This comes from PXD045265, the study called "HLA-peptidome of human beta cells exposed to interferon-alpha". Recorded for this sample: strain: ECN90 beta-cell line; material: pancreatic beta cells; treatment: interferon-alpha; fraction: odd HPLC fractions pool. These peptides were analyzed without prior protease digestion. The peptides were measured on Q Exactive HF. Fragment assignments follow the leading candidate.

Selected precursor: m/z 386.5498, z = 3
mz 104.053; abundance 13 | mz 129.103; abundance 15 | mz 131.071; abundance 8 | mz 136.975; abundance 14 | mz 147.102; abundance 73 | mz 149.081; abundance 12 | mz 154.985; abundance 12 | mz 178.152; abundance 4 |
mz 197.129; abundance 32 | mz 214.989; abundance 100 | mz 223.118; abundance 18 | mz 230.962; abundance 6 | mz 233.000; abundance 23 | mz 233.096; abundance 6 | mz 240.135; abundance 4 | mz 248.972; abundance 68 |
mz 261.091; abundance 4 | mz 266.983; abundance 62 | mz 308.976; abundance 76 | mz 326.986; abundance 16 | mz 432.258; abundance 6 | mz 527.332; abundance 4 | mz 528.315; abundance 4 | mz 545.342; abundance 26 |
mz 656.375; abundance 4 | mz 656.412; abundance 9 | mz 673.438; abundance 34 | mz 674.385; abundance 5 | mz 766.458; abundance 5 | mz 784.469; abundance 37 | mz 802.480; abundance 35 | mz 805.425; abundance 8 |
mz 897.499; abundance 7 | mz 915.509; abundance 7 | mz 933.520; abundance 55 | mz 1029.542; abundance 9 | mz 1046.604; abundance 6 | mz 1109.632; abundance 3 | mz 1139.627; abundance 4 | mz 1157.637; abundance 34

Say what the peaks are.
933.520 y7; 784.469 y6-H2O; 802.480 y6; 1157.637 parent; 673.438 y5; 197.129 a2; 545.342 y4; 129.103 y1-H2O; 104.053 immonium M; 656.412 y5-NH3; 915.509 y7-H2O; 1046.604 y8; 432.258 y3; 527.332 y4-H2O; 528.315 y4-NH3

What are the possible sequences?
[Gln->pyro-Glu]-QLMEKLREK
How sure: secure, 99%

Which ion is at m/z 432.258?
m/z 432.258: y3, the last 3 residues (REK), charge 1+.